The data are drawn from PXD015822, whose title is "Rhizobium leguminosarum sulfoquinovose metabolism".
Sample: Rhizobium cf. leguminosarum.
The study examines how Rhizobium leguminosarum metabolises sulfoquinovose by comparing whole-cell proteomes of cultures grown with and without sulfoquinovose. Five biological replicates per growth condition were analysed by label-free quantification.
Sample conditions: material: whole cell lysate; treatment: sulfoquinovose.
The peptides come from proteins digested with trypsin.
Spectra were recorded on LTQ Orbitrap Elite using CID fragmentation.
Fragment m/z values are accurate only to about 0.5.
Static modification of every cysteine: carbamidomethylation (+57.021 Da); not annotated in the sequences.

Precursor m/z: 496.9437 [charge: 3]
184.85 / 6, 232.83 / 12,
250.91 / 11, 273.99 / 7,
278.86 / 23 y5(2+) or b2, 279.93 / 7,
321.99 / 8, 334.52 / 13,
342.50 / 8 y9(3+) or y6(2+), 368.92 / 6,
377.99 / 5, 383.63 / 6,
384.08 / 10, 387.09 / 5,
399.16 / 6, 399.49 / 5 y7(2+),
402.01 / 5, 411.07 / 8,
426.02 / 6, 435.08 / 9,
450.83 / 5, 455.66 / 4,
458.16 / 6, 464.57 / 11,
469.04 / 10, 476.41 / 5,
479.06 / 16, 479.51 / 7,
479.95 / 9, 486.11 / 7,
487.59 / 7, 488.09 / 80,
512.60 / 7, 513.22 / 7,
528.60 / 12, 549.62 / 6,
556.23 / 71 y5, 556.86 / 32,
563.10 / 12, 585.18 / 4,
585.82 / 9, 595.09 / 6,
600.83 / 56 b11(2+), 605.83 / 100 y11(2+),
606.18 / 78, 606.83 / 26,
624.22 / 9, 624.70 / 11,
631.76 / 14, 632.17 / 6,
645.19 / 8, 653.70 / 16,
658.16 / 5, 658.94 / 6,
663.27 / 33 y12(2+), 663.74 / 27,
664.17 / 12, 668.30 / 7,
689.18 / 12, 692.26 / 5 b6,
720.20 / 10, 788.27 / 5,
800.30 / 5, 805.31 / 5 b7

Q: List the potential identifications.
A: YDVSNLLKPGLNR 99%

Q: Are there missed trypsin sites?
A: No missed cleavages.

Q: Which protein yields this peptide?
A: alpha-L-rhamnosidase (A4U53_13745, A0A179BZ89, Rhizobium leguminosarum), residues 90 to 102; the same sequence is also encoded elsewhere (other genes: 9).

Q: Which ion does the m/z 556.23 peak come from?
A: m/z 556.23 is y5: the last 5 residues (PGLNR), charge 1+.